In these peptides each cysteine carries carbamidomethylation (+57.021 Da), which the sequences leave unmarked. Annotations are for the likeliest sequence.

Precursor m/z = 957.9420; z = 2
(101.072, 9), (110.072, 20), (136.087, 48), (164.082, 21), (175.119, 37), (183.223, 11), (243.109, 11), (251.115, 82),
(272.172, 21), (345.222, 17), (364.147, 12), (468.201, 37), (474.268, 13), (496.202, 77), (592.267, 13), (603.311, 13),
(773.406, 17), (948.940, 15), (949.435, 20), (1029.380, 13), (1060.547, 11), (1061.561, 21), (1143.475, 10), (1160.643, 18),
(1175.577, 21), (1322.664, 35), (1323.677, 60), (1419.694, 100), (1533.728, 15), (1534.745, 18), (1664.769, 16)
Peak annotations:
y1+	175.119
y3+	345.222
y4+	474.268
y5+	603.311
y7+	773.406
y10+	1175.577
y11+	1322.664
y12+	1419.694
y13+	1533.728
y14+	1664.769
b1+	164.082
b2+	251.115
b4+	496.202
b8+	1029.380
b3-H2O+	364.147
a1+	136.087
a4+	468.201
precursor-H2O++	948.940
precursor-NH3++	949.435
imm(H)	110.072
Shortlist:
1. [+26.0157]-HSMNPFCEIAVEEAVR 0.85
2. other 0.15
Mass error: -3.6 ppm; Backbone bonds with an ion: 12 of 15; Protein's organism: Homo sapiens; Order not shown by the fragments: C7-E8, A10-V11, A14-V15

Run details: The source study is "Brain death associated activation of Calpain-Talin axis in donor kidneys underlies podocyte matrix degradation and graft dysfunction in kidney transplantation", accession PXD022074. Origin (species): Homo sapiens. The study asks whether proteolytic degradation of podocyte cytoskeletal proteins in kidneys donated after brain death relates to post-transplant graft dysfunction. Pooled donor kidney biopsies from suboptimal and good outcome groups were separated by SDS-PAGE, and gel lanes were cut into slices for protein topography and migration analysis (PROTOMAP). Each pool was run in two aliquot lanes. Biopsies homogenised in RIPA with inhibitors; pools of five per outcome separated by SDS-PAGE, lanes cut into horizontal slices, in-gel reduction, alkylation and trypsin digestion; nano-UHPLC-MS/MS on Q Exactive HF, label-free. The sample: run type: fraction series; material: kidney cortex biopsy, pooled; fraction: gel slice 18. Digestion protease: trypsin. MS/MS acquired on Q Exactive HF.